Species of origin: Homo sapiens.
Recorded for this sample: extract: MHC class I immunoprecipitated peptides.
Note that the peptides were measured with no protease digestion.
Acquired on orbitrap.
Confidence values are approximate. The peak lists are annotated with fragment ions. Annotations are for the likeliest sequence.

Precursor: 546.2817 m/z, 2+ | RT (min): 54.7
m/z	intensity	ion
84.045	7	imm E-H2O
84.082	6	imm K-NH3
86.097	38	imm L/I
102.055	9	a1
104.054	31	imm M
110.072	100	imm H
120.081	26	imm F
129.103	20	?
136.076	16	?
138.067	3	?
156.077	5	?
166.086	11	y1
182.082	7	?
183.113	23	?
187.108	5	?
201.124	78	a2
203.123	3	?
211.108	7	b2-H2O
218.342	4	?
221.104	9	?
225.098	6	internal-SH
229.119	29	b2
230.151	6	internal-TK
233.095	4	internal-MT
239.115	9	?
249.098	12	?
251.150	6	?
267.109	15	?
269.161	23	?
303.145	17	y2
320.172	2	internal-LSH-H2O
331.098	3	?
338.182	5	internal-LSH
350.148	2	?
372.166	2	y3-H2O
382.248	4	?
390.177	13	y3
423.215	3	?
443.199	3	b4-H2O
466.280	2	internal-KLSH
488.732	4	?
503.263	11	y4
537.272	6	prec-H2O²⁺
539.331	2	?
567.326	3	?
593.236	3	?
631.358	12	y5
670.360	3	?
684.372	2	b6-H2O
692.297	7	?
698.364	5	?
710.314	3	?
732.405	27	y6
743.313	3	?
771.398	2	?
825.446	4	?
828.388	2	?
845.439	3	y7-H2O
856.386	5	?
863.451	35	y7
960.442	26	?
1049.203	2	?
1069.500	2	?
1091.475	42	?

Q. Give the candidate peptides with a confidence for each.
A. EVMTKLSHF
Confidence: 0.99
Alternatives: none found